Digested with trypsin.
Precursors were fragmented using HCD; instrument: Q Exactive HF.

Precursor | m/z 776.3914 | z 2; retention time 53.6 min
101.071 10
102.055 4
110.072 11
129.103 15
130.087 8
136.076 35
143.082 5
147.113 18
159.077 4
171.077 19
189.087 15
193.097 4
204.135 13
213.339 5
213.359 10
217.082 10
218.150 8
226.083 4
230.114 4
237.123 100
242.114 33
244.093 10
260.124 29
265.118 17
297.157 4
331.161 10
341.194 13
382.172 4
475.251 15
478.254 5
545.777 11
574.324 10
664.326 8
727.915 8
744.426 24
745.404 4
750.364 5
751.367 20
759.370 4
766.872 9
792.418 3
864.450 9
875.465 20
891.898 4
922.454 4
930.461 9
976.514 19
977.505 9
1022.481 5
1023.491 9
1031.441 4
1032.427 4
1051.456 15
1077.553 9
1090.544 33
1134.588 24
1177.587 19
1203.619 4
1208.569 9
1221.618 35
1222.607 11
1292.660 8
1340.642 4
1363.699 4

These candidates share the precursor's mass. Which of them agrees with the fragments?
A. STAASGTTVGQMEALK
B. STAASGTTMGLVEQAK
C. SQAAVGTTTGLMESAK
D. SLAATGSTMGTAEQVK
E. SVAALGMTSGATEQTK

B; STAASGTTMGLVEQAK. How many b and y ions does each candidate match? 11 for A, 15 for B, 2 for C, 2 for D and 2 for E.

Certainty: 99%
Peak assignments:
101.071 Imm-Q
102.055 Imm-E
129.103 y1-H2O+
130.087 y1-NH3+
147.113 y1+
171.077 b2-H2O+
189.087 b2+
218.150 y2+
230.114 int(AAS)
242.114 b3-H2O+
260.124 b3+
331.161 b4+
475.251 y4+
574.324 y5+
744.426 y7+
875.465 y8+
976.514 y9+
1077.553 y10+
1134.588 y11+
1203.619 y12-H2O+
1221.618 y12+
1292.660 y13+
1363.699 y14+